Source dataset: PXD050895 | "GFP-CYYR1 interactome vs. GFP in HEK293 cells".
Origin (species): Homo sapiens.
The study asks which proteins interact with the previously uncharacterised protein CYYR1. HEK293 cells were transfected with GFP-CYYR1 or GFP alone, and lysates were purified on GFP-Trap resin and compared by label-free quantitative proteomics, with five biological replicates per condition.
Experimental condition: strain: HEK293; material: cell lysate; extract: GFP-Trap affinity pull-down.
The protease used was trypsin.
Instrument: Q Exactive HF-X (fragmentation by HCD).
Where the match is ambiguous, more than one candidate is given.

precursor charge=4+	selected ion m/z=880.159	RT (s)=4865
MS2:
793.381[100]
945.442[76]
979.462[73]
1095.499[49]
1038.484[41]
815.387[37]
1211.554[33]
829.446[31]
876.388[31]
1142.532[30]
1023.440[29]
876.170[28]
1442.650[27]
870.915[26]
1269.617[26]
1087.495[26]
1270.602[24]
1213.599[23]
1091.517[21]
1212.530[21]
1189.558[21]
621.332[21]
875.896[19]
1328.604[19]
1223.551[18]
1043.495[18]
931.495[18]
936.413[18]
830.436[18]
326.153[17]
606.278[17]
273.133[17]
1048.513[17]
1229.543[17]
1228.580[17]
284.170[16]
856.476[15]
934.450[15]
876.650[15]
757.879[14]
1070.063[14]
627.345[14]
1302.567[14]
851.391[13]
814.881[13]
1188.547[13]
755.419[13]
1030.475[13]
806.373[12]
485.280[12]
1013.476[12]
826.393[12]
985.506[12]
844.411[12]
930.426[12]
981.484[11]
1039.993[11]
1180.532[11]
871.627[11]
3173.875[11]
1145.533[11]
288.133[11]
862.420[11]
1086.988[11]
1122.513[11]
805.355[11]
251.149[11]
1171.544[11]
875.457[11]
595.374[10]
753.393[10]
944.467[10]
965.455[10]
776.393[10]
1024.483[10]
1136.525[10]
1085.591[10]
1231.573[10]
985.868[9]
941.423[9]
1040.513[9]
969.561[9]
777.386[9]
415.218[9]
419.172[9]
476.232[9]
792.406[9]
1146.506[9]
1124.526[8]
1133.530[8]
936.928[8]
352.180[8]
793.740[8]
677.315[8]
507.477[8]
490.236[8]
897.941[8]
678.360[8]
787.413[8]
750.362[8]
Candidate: RSTYLGDWYSVNWMEDSDVEDLTKETLHK
Confidence: 99%
Mods: none
Intensity explained: 48%
Bond coverage: 16 of 28
Protein: Legumain (LGMN, Q99538)
Precursor neutral mass: 3516.607 Da
Order not fixed by the main ion series: R1-L5, M14-E15, S17-D21, T23-K24, E25-L27
Assigned peaks:
  284.170 y2
  627.345 y5
  856.476 y7
  969.561 y8
  485.280 y8^2
  757.879 y13^2
  815.387 y14^2
  945.442 y16^2
  1038.484 y17^2
  1095.499 y18^2
  1188.547 y20^2
  621.332 b5
  678.360 b6
  793.381 b7
  979.462 b8
  490.236 b8^2
  1142.532 b9
  1229.543 b10
  1328.604 b11
  1442.650 b12
  814.881 b13^2
  1124.526 b28^3
  870.915 y15-18^2
  936.928 y16-17^2
  1086.988 y18-17^2
  1136.525 y19-17^2
  1211.554 b10-18
  1212.530 b10-17
  606.278 b10-18^2
  806.373 b13-17^2
  936.413 b15-17^2
  875.896 precursor-17^4
  251.149 int LH
  1087.495 y18-17^2 13C